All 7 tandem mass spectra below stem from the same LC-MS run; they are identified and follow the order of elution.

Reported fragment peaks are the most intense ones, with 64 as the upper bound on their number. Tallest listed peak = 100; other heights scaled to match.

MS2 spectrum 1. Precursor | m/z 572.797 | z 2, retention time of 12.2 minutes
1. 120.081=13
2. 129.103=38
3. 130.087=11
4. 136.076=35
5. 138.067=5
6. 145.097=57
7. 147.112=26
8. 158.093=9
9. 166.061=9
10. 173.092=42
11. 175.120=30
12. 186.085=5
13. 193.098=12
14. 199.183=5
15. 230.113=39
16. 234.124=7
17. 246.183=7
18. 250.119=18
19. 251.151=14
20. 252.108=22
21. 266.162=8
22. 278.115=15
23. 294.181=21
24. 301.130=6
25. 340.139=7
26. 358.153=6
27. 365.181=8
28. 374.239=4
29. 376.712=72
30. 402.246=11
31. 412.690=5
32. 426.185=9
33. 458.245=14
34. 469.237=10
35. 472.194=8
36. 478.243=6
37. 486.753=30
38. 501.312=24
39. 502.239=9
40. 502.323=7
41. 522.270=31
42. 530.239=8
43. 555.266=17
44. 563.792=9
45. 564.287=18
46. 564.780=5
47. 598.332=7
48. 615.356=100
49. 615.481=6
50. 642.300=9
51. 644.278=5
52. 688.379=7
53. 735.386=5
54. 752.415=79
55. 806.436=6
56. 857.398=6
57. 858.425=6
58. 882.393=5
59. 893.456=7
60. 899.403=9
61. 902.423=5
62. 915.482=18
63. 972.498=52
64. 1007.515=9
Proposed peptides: {"TAGYHNVNIR": "near certain"}
Modifications: none; Monoisotopic mass: 1143.5785 Da
Labelled peaks: 136.076 (Imm-Y), 145.097 (a2), 158.093 (y1-NH3), 173.092 (b2), 175.120 (y1), 230.113 (b3), 252.108 (internal-HN), 301.130 (internal-YH), 358.153 (internal-GYH), 376.712 (y6++), 402.246 (y3), 458.245 (y7++), 472.194 (internal-GYHN), 478.243 (y8-NH3++), 486.753 (y8++), 501.312 (y4), 502.239 (a5), 522.270 (y9++), 530.239 (b5), 563.792 (prec-H2O++), 564.287 (prec-NH3++), 598.332 (y5-NH3), 615.356 (y5), 644.278 (b6), 735.386 (y6-NH3), 752.415 (y6), 857.398 (b8), 915.482 (y7), 972.498 (y8)

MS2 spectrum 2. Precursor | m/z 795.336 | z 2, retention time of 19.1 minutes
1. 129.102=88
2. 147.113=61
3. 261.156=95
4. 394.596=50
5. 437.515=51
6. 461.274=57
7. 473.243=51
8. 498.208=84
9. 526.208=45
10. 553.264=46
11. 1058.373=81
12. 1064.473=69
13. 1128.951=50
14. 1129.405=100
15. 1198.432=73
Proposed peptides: {"[Gln->pyro-Glu]-QNYHENC[Carbamidomethyl]EASINK": "very likely"}
Modifications: cyclisation to pyroglutamate on the N-terminus and carbamidomethylation on C7; Monoisotopic mass: 1588.6576 Da
Labelled peaks: 129.102 (y1-H2O), 147.113 (y1), 261.156 (y2), 461.274 (y4), 498.208 (a4), 526.208 (b4), 1058.373 (b8), 1064.473 (y9), 1129.405 (b9), 1198.432 (b10-H2O)

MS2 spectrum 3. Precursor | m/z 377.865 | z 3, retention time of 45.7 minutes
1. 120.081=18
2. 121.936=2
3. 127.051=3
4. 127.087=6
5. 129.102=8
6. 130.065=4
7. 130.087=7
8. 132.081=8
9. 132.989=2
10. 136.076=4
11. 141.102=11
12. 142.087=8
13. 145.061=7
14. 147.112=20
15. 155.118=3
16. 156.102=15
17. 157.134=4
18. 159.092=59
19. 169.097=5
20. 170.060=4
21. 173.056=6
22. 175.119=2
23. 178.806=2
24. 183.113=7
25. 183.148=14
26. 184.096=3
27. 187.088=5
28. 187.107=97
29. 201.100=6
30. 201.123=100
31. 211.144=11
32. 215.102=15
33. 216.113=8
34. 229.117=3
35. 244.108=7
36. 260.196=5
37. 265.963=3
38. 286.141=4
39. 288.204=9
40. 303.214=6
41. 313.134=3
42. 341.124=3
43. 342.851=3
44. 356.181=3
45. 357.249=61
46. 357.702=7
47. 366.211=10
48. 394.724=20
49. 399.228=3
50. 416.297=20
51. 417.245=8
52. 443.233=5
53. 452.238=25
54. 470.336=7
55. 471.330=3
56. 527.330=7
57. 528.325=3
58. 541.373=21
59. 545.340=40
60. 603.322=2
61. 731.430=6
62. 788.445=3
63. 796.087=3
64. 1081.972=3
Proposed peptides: {"DLDGWELRK": "near certain"}
Modifications: none; Monoisotopic mass: 1130.5720 Da
Labelled peaks: 129.102 (y1-H2O), 130.087 (y1-NH3), 145.061 (internal-DG-CO), 147.112 (y1), 159.092 (Imm-W), 173.056 (internal-DG), 201.123 (a2), 216.113 (internal-GW-CO), 229.117 (b2), 244.108 (internal-GW), 286.141 (internal-LDG), 303.214 (y2), 357.702 (y5-NH3++), 366.211 (y5++), 394.724 (y6++), 416.297 (y3), 443.233 (y7-H2O++), 452.238 (y7++), 527.330 (y4-H2O), 545.340 (y4), 788.445 (y6)

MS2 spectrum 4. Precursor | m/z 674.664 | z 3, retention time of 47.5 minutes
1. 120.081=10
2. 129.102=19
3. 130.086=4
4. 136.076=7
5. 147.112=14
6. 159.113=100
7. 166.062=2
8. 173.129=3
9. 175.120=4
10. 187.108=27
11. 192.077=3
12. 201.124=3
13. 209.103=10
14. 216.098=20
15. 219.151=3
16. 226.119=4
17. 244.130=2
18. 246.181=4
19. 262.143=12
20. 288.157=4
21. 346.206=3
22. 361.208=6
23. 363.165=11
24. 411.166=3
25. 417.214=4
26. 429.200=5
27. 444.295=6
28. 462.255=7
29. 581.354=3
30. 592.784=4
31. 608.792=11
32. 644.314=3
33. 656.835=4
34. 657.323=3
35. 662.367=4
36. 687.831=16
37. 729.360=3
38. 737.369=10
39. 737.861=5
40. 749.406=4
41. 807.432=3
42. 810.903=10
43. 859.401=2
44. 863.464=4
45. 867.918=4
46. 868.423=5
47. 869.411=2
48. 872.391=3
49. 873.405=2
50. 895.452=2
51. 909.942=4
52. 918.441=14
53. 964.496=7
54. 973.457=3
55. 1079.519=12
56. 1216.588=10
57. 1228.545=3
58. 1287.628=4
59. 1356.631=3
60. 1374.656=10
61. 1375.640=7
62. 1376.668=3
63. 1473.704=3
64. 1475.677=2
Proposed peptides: {"SVTNFVSAHDTNSSLTVDK": "near certain"}
Modifications: none; Monoisotopic mass: 2020.9702 Da
Labelled peaks: 120.081 (Imm-F), 129.102 (y1-H2O), 130.086 (y1-NH3), 147.112 (y1), 159.113 (a2), 173.129 (internal-VT-CO), 187.108 (b2), 201.124 (internal-VT), 209.103 (internal-AH), 216.098 (internal-TN), 244.130 (y2-H2O), 262.143 (y2), 288.157 (b3), 361.208 (y3), 363.165 (internal-TNF), 462.255 (y4), 608.792 (y11++), 644.314 (y12++), 662.367 (y6), 687.831 (y13++), 737.369 (y14++), 749.406 (y7), 810.903 (y15++), 859.401 (y16-NH3++), 867.918 (y16++), 868.423 (y16++ 13C), 909.942 (y17-NH3++), 918.441 (y17++), 964.496 (y9), 1079.519 (y10), 1216.588 (y11), 1287.628 (y12), 1356.631 (y13-H2O), 1374.656 (y13), 1473.704 (y14)

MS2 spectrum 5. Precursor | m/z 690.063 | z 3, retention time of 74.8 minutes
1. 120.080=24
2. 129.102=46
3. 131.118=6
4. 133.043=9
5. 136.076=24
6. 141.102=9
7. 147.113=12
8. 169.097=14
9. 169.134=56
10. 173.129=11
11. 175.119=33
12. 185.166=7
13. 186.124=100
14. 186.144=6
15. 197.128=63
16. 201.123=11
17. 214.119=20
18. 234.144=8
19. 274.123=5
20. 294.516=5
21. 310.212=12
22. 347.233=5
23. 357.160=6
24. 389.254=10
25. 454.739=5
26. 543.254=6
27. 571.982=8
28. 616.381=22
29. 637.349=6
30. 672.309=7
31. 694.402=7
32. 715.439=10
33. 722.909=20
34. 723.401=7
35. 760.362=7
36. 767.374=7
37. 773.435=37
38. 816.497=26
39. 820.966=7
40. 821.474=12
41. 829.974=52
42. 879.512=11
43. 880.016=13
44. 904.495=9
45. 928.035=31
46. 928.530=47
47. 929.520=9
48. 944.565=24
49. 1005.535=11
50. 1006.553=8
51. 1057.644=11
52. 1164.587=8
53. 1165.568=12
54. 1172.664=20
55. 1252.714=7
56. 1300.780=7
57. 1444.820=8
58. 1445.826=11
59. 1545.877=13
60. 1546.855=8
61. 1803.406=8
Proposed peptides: {"NVPVITGSKDLQTVNITLR": "near certain"}
Modifications: none; Monoisotopic mass: 2067.1688 Da
Labelled peaks: 169.134 (internal-VP-CO), 173.129 (internal-TV-CO), 175.119 (y1), 186.124 (a2), 197.128 (internal-VP), 201.123 (internal-TV), 214.119 (b2), 310.212 (internal-PVI), 389.254 (y3), 616.381 (y5), 694.402 (y12++), 715.439 (y6), 722.909 (y13++), 773.435 (y14++), 816.497 (y7), 820.966 (y15-H2O++), 821.474 (y15-NH3++), 829.974 (y15++), 879.512 (y16++), 880.016 (y16++ 13C), 928.035 (y17++), 928.530 (y17++ 13C), 944.565 (y8), 1057.644 (y9), 1172.664 (y10), 1252.714 (b12), 1300.780 (y11), 1444.820 (y13), 1445.826 (y13 13C), 1545.877 (y14)

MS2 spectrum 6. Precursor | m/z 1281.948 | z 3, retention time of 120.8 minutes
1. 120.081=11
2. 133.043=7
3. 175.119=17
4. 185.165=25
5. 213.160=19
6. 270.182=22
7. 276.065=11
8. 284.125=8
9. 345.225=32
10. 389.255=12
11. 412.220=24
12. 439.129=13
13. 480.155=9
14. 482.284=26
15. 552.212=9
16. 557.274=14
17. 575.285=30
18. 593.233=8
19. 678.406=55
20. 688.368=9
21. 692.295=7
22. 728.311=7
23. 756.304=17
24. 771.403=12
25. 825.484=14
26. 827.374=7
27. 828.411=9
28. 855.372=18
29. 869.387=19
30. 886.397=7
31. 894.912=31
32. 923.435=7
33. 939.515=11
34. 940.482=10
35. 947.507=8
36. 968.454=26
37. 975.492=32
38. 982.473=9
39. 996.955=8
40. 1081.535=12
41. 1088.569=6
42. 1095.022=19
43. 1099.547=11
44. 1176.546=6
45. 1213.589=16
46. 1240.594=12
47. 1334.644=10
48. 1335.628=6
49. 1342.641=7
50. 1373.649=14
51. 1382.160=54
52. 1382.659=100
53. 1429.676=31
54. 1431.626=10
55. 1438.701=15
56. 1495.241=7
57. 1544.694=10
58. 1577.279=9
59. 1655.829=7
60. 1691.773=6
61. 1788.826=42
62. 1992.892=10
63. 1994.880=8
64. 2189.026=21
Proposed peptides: {"VLGFC[Carbamidomethyl]DYLLPADKYPVGFPFDSENC[Carbamidomethyl]NFPVHGLR": "near certain"}
Modifications: carbamidomethylation on C5 and carbamidomethylation on C25; Monoisotopic mass: 3842.8225 Da; Protein match: Sodium/potassium ATPase alpha (D2IJE9)
Labelled peaks: 120.081 (Imm-F), 133.043 (Imm-C(cam)), 175.119 (y1), 185.165 (a2), 213.160 (b2), 270.182 (b3), 276.065 (internal-C[Carbamidomethyl]D), 284.125 (internal-PAD), 345.225 (y3), 412.220 (internal-PADK), 439.129 (internal-C[Carbamidomethyl]DY), 480.155 (internal-GFC[Carbamidomethyl]D), 482.284 (y4), 552.212 (internal-C[Carbamidomethyl]DYL), 575.285 (internal-PADKY), 678.406 (y6), 825.484 (y7), 827.374 (a7), 828.411 (b14++), 855.372 (b7), 886.397 (y15-NH3++), 894.912 (y15++), 939.515 (y8), 968.454 (b8), 996.955 (y17++), 1081.535 (b9), 1095.022 (y19++), 1099.547 (y9), 1176.546 (y20++), 1213.589 (y10), 1240.594 (y21++), 1342.641 (y11), 1373.649 (y24-NH3++), 1382.160 (y24++), 1382.659 (y24++ 13C), 1429.676 (y12), 1438.701 (y25++), 1495.241 (y26++), 1544.694 (y13), 1655.829 (b14), 1691.773 (y14), 1788.826 (y15), 1992.892 (y17), 2189.026 (y19)

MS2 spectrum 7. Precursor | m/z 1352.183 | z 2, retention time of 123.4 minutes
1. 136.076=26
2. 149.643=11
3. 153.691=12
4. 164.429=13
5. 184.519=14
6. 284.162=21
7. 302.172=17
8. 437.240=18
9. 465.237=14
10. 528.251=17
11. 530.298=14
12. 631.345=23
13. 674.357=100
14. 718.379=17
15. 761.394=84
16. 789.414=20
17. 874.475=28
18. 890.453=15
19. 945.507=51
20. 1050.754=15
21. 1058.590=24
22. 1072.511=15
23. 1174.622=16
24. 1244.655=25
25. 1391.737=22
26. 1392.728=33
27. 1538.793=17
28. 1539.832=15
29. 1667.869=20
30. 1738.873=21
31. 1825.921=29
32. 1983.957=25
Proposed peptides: {"TSLYLAASASAEFFADIALSPMEAVK": "near certain"}
Modifications: none; Monoisotopic mass: 2702.3513 Da
Labelled peaks: 136.076 (Imm-Y), 284.162 (b3-H2O), 302.172 (b3), 437.240 (a4), 465.237 (b4), 528.251 (internal-PMEAV), 631.345 (b6-H2O), 674.357 (y6), 761.394 (y7), 789.414 (b8-H2O), 874.475 (y8), 945.507 (y9), 1058.590 (y10), 1244.655 (y12), 1391.737 (y13), 1392.728 (y13 13C), 1538.793 (y14), 1738.873 (y16), 1825.921 (y17), 1983.957 (y19)

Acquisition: The proteins underwent trypsin digestion. MS instrument: Q Exactive HF.